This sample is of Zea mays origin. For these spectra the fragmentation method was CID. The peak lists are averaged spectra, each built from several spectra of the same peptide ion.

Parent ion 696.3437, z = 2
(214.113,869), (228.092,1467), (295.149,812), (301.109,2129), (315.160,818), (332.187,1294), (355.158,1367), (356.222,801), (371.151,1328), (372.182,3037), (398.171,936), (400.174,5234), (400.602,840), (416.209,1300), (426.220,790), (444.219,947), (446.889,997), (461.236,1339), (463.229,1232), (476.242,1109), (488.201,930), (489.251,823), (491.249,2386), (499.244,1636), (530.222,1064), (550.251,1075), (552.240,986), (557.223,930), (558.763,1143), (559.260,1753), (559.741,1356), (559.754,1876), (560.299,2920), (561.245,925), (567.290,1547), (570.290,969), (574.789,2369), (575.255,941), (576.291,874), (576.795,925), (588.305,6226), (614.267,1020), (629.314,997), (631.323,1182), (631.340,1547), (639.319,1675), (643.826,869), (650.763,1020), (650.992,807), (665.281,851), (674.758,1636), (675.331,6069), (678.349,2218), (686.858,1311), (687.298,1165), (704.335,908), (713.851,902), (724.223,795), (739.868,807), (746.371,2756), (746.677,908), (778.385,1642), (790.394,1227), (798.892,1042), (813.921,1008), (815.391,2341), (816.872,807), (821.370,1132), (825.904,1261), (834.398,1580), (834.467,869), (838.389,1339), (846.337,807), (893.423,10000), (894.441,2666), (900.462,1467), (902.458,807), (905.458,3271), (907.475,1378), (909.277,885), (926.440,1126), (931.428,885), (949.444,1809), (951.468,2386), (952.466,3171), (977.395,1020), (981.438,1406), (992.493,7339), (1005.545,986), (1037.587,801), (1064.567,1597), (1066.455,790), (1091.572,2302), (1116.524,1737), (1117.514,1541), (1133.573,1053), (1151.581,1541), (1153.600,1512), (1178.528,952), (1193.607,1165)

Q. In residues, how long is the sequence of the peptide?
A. The peptide is 14 residues long.

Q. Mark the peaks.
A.
m/z 332.187: y3 +QGK
m/z 461.236: y4 +E
m/z 560.299: y5 +V
m/z 631.340: y6 +A
m/z 778.385: y7 +F
m/z 893.423: y8 +D
m/z 992.493: y9 +V
m/z 1091.572: y10 +V
m/z 639.319: y12^2 +AD
m/z 301.109: b4
m/z 400.174: b5 +V
m/z 499.244: b6 +V
m/z 614.267: b7 +D
m/z 931.428: b10 +FAV
m/z 315.160: y3-NH3
m/z 444.219: y4-NH3
m/z 372.182: a5
m/z 894.441: y8 M+1

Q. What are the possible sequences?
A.
#1 GGADVVDFAVEQGK [0.99]

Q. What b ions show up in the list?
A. b4, b5, b6, b7 and b10.

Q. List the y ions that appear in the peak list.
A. y3, y4, y5, y6, y7, y8, y9, y10 and y12.